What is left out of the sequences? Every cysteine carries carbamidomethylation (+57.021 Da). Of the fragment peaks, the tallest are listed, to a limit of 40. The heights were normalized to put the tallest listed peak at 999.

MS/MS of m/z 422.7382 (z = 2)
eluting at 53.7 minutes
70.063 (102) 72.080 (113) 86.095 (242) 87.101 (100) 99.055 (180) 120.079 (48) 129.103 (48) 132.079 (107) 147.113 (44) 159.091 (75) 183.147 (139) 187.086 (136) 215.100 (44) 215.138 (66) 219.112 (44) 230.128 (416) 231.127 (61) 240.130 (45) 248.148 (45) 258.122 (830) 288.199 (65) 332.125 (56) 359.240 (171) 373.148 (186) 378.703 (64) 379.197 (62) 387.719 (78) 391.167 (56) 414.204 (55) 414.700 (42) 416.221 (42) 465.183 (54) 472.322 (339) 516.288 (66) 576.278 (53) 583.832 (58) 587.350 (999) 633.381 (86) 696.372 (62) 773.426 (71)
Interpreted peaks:
- 587.35: y_5
- 258.12: b_2
- 230.13: a_2
- 472.32: y_4
- 86.10: immonium L/I
- 373.15: b_3
- 359.24: y_3
- 159.09: immonium W
- 773.43: y_6
- 288.20: y_2
- 378.70: y_6-NH3(2+)
Likeliest peptide: AWDIALR
Estimated confidence: very high
Formula: C39H61N11O10 | Calculated monoisotopic mass: 843.4603 Da | Mass error: +1.8 ppm | Matched intensity: 62% | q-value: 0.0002 | Neutral mass: 843.462 Da | Order not shown by the fragments: L6-R7

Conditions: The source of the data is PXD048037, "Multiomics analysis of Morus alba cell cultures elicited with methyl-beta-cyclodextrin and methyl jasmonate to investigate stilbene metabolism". Organism of origin: Morus alba. Experimental condition: material: suspension culture cells; extract: total protein, phenol extraction, tryptic digest. Proteolysis was carried out with trypsin. Instrument used: 6550 iFunnel Q-TOF LC/MS. Fragmentation used: CID.